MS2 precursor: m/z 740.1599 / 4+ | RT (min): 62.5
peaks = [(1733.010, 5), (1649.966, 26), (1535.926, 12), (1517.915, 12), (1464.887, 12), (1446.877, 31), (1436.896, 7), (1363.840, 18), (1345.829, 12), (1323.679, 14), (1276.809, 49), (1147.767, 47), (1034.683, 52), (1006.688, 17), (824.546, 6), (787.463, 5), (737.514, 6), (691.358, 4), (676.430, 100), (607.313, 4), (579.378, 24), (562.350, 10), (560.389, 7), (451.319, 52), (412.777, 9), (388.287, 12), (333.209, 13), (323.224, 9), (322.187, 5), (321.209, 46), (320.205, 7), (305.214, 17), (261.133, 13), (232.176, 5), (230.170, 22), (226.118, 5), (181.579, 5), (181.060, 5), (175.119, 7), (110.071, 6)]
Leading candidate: [+304.2071]-K[+304.2071]SPLIESTANM[+15.9949]ENNQPQK[+304.2071], 0.99
Chemical formula: C108[13C]21H216N28[15N]6O41S
Explained intensity: 74%
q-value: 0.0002
Source protein: Protein phosphatase 1 regulatory subunit 12A (Ppp1r12a, Q9DBR7)
Precursor neutral mass: 2956.610 Da
Residues the ladder does not order: P3-L4, M11-Q15
Matched peaks:
226.118 internal-QP
305.214 cleaved tag
412.777 b2²⁺
451.319 y1
562.350 y2-NH3
579.378 y2
676.430 y3
737.514 b1
787.463 y4-NH3
824.546 b2
1006.688 a4
1034.683 b4
1147.767 b5
1276.809 b6
1345.829 b7-H2O
1363.840 b7
1436.896 a8
1446.877 b8-H2O
1464.887 b8
1517.915 b9-H2O
1535.926 b9
1649.966 b10
1733.010 b11-CH4SO

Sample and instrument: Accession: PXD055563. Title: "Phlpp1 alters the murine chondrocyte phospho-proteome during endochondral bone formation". This one is from Mus musculus. Recorded for this sample: material: chondrocytes; extract: total protein (unenriched); fraction: 10. The peptides result from digestion with trypsin. The peptides were measured on Orbitrap Fusion Lumos.